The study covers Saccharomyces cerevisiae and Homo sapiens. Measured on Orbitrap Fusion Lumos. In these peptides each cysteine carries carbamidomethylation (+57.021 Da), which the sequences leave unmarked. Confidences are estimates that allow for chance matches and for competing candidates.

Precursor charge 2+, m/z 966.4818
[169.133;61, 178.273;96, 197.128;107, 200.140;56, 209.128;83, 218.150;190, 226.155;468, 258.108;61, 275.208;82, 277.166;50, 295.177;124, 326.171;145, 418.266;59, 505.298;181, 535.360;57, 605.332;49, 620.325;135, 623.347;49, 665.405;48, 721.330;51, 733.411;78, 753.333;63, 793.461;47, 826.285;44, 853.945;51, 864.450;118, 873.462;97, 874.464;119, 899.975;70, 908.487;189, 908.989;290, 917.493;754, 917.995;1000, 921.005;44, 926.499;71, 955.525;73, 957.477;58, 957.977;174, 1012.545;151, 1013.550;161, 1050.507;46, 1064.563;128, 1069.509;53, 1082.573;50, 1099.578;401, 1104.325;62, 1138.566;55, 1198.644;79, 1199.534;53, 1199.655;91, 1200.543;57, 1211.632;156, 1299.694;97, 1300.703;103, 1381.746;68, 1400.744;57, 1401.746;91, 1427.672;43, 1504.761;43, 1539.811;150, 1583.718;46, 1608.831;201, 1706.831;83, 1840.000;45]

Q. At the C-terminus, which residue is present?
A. K, that is, lysine.

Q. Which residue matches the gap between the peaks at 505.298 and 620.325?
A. Subtraction gives 115.027, which matches the residue mass of aspartate (D) (115.027).

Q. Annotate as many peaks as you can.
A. 218.15: y2+ +AK; 418.27: y4+ +SI; 505.30: y5+ +S; 620.33: y6+ +D; 733.41: y7+ +I; 864.45: y8+ +M; 1064.56: y10+ +SL; 1211.63: y11+ +F; 1381.75: y13+ +GL; 1539.81: y15+ +GT; 1706.83: y16+ +S[+79.9663]; 226.16: b2+ +KP; 721.33: b7+; 1427.67: b13+; 200.14: y2-H2O+; 1608.83: y16-H3PO4+; 209.13: b2-NH3+; 295.18: b3-H3PO4+; 623.35: b7-H3PO4+; 1050.51: b10-H2O+; 1583.72: b15-H2O+; 917.49: p-H3PO4++; 957.48: p-H2O++; 957.98: p-NH3++; 918.00: p-H3PO4++ M+1

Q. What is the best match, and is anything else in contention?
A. KPS[+79.9663]GTGLFSLMIDSSIAK
How sure: strong
Could also be: nothing close

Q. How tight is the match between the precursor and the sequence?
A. Calculation gives m/z 966.4810, hence an error of +0.8 ppm.

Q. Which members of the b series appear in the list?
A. b2, b7 and b13.

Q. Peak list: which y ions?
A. y2, y4, y5, y6, y7, y8, y10, y11, y13, y15 and y16.

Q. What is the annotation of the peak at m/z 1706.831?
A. The m/z 1706.831 peak is y16+, meaning the last 16 residues (SGTGLFSLMIDSSIAK), charge 1+.